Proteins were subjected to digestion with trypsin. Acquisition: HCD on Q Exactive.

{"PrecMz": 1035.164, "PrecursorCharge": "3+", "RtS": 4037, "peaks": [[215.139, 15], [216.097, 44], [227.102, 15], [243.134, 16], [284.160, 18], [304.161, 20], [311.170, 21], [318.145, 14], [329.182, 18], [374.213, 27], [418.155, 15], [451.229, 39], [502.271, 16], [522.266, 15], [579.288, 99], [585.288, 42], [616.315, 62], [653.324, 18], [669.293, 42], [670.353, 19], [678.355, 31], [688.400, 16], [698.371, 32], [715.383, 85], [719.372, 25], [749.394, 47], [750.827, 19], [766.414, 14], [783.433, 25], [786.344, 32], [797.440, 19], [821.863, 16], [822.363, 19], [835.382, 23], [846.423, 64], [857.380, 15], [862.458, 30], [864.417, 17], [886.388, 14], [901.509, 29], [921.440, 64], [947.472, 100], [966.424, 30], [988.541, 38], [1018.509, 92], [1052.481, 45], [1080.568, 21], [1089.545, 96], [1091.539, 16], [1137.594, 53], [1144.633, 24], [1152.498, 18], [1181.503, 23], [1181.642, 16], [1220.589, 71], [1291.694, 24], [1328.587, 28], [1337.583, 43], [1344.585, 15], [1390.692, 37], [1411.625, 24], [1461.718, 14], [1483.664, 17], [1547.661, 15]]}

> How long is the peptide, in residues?
It contains 30 residues.

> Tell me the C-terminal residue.
Residue: arginine (R).

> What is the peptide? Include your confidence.
VYGTDDLAMWNAYAAAGLMAATMVNQGAAR
Reliability: very likely, 90%
Lower-ranked matches: none

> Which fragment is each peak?
- 374.213: y4
- 502.271: y5
- 616.315: y6
- 715.383: y7
- 835.382: b8
- 846.423: y8
- 947.472: y9
- 966.424: b9
- 1018.509: y10
- 1089.545: y11
- 1152.498: b10
- 1220.589: y12
- 1337.583: b12
- 1390.692: y14
- 1461.718: y15

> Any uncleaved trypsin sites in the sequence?
There are none.

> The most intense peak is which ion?
What appears at m/z 947.472 is y9, namely the last 9 residues (TMVNQGAAR), charge 1+.